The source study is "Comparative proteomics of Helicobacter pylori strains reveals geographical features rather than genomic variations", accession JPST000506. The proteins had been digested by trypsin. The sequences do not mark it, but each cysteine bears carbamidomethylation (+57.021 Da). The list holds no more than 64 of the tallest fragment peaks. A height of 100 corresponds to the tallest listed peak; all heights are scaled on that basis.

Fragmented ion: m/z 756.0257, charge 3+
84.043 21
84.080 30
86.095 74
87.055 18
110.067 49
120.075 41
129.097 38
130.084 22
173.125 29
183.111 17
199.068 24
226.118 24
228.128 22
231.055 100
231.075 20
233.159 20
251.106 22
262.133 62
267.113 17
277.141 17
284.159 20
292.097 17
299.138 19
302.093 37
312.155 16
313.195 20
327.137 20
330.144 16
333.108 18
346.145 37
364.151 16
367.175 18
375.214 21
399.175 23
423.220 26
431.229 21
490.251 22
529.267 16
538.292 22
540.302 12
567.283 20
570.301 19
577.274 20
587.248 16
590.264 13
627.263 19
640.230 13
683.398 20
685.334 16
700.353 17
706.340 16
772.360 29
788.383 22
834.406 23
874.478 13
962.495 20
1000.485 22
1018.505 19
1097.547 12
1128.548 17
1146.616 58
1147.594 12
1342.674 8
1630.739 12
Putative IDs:
#1 DDAFESLNLDPSKQESDLDK (confidence 0.90)
Modifications: none
Elemental formula: C95H148N24O40
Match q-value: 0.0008
Neutral mass: 2265.055 Da
Ions assigned:
mz,ion
262.133,y2
375.214,y3
490.251,y4
577.274,y5
706.340,y6
834.406,y7
962.495,y8
1018.505,y18²⁺
231.055,b2
302.093,b3
130.084,y1-NH3
1128.548,y10-H2O
772.360,b14-NH3²⁺
364.151,int FES
84.043,imm. E-H2O
84.080,imm. K-NH3
86.095,imm. L/I
87.055,imm. N